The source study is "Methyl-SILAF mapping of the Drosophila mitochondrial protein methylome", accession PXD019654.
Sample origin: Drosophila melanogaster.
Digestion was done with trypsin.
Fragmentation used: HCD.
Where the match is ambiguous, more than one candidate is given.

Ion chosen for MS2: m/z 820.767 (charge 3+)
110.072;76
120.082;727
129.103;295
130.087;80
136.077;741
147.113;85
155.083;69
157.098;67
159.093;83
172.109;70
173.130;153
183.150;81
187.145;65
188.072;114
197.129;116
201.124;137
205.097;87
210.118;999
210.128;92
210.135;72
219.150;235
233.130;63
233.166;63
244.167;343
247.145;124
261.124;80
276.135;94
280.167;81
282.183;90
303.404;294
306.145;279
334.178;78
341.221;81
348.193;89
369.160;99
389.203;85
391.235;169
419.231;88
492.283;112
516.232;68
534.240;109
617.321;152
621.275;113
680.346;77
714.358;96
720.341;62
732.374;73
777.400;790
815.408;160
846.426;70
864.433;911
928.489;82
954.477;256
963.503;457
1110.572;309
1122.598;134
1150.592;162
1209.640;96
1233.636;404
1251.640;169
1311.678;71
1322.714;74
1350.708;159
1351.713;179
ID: AAYLTYRDPVTVFVSPGMTFPK (0.99)
Monoisotopic mass: 2459.2559 Da; Intensity explained: 71%; Cleavages seen: 14 of 21; Measured neutral mass: 2459.279 Da; Stretches of unproven order: A1-Y3, T5-D8, P9-V10, G17-M18
Fragment assignments: imm. F = 120.08, y1-H2O = 129.10, y1-NH3 = 130.09, imm. Y = 136.08, y1 = 147.11, int PG = 155.08, int VT-CO = 173.13, int PV = 197.13, int VT = 201.12, int VF-CO = 219.15, y2 = 244.17, int VF = 247.15, b3 = 306.15, int FVS = 334.18, int AYL = 348.19, y7^2+ = 389.20, y3 = 391.24, b4 = 419.23, y4 = 492.28, int PGMTF = 534.24, b11-H2O^2+ = 617.32, y6 = 680.35, y7 = 777.40, y8-H2O = 846.43, y8 = 864.43, b8 = 954.48, y9 = 963.50, y10 = 1110.57, a10 = 1122.60, b10 = 1150.59, y11 = 1209.64, b11-H2O = 1233.64, b11 = 1251.64, a12 = 1322.71, b12 = 1350.71, b12 13C = 1351.71